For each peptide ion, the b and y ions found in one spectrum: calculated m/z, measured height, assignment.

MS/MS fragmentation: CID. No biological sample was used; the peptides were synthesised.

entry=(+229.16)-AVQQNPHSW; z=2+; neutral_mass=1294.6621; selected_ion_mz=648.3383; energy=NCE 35
292.129: 3 = y2
301.207: 3 = b1
400.276: 6 = b2
429.188: 5 = y3
502.777: 69 = b7(2+)
526.241: 21 = y4
528.334: 9 = b3
546.293: 100 = b8(2+)
656.393: 8 = b4
768.342: 2 = y6
770.436: 74 = b5
867.489: 4 = b6
995.469: 2 = y8
1004.547: 8 = b7

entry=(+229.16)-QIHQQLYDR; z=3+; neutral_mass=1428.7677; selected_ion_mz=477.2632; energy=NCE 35
175.119: 42 = y1
227.108: 1 = y3(2+)
283.650: 1 = y4(2+)
290.146: 22 = y2
304.690: 14 = b3(2+)
347.680: 2 = y5(2+)
358.229: 9 = b1
368.719: 33 = b4(2+)
411.709: 3 = y6(2+)
432.748: 43 = b5(2+)
453.209: 24 = y3
489.290: 15 = b6(2+)
536.780: 2 = y8(2+)
566.293: 21 = y4
570.822: 5 = b7(2+)
608.372: 37 = b3
628.335: 100 = b8(2+)
694.352: 20 = y5
736.430: 6 = b4
822.410: 6 = y6

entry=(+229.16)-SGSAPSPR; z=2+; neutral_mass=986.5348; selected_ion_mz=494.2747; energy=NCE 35
175.119: 20 = y1
272.172: 17 = y2
317.202: 12 = b1
336.177: 2 = y7(2+)
359.204: 4 = y3
374.224: 7 = b2
456.257: 22 = y4
461.256: 35 = b3
527.294: 9 = y5
532.293: 71 = b4
614.326: 9 = y6
629.346: 7 = b5
671.347: 26 = y7
716.378: 100 = b6
813.430: 15 = b7

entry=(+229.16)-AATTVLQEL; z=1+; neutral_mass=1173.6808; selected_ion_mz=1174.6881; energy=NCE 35
372.244: 5 = b2
473.292: 10 = b3
502.287: 1 = y4
574.340: 27 = b4
601.356: 2 = y5
673.408: 58 = b5
786.492: 64 = b6
803.451: 11 = y7
914.551: 72 = b7
1043.593: 100 = b8

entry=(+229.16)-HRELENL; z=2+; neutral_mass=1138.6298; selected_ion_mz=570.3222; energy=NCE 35
246.145: 2 = y2
367.229: 4 = b1
375.187: 6 = y3
383.232: 6 = b4(2+)
447.753: 42 = b5(2+)
488.271: 4 = y4
504.775: 100 = b6(2+)
523.330: 3 = b2
652.373: 3 = b3
765.457: 2 = b4
773.415: 5 = y6
894.500: 3 = b5

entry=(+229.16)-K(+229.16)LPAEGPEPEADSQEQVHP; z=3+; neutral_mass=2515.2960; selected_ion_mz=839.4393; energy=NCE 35
253.130: 2 = y2
350.760: 3 = b2(2+)
412.698: 3 = y7(2+)
434.805: 5 = b4(2+)
480.257: 2 = y4
499.326: 18 = b5(2+)
527.837: 9 = b6(2+)
570.252: 2 = y10(2+)
576.363: 5 = b7(2+)
587.428: 11 = b1
609.299: 3 = y5
618.778: 8 = y11(2+)
640.884: 83 = b8(2+)
683.299: 3 = y12(2+)
689.411: 5 = b9(2+)
700.512: 12 = b2
731.826: 3 = y13(2+)
737.358: 6 = y6
753.932: 36 = b10(2+)
760.337: 6 = y14(2+)
789.451: 30 = b11(2+)
797.565: 6 = b3
824.390: 12 = y7
846.964: 27 = b12(2+)
860.376: 2 = y16(2+)
868.602: 8 = b4
890.480: 12 = b13(2+)
939.417: 5 = y8
954.509: 17 = b14(2+)
997.645: 9 = b5
1010.454: 6 = y9
1019.031: 17 = b15(2+)
1054.666: 6 = b6
1083.060: 53 = b16(2+)
1132.594: 100 = b17(2+)
1139.496: 2 = y10
1201.124: 3 = b18(2+)
1236.549: 14 = y11
1280.761: 12 = b8
1519.666: 5 = y14

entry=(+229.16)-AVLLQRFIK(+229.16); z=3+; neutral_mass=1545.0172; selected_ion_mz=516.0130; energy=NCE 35
188.642: 4 = y1(2+)
301.207: 19 = b1
376.276: 100 = y1
396.768: 8 = y4(2+)
400.276: 88 = b2
455.805: 65 = b6(2+)
460.798: 4 = y5(2+)
489.360: 69 = y2
529.340: 27 = b7(2+)
573.882: 19 = y7(2+)
585.882: 27 = b8(2+)
623.416: 54 = y8(2+)
626.444: 62 = b4
636.428: 100 = y3
754.502: 19 = b5

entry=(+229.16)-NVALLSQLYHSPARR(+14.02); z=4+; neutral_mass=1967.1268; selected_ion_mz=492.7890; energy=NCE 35
189.135: 4 = y1
200.791: 1 = y5(3+)
208.640: 1 = y3(2+)
300.682: 8 = y5(2+)
338.526: 2 = y8(3+)
344.213: 5 = b1
345.236: 2 = y2
369.212: 8 = y6(2+)
381.212: 4 = y9(3+)
410.223: 35 = y10(3+)
416.273: 4 = y3
443.282: 26 = b2
447.918: 45 = y11(3+)
450.744: 55 = y7(2+)
485.612: 13 = y12(3+)
507.286: 52 = y8(2+)
509.291: 2 = y13(3+)
513.326: 6 = y4
514.319: 41 = b3
542.314: 2 = y14(3+)
571.315: 50 = y9(2+)
594.007: 2 = b14(3+)
600.358: 2 = y5
614.831: 100 = y10(2+)
627.403: 90 = b4
671.373: 64 = y11(2+)
684.896: 2 = b10(2+)
727.915: 36 = y12(2+)
740.487: 15 = b5
827.519: 5 = b6
955.577: 3 = b7

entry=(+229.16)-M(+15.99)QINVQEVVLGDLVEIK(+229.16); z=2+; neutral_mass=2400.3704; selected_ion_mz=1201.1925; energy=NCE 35
376.276: 43 = y1
489.360: 29 = y2
618.348: 71 = b3
717.471: 29 = y4
732.391: 29 = b4
830.555: 100 = y5
831.460: 57 = b5
945.582: 14 = y6
959.518: 29 = b6
1002.603: 100 = y7
1088.561: 29 = b7
1115.687: 71 = y8
1214.756: 29 = y9
1286.698: 43 = b9
1313.824: 29 = y10
1399.782: 29 = b10
1442.867: 29 = y11
1570.925: 43 = y12
1571.830: 57 = b12
1669.994: 14 = y13
1784.037: 43 = y14
1913.025: 14 = b15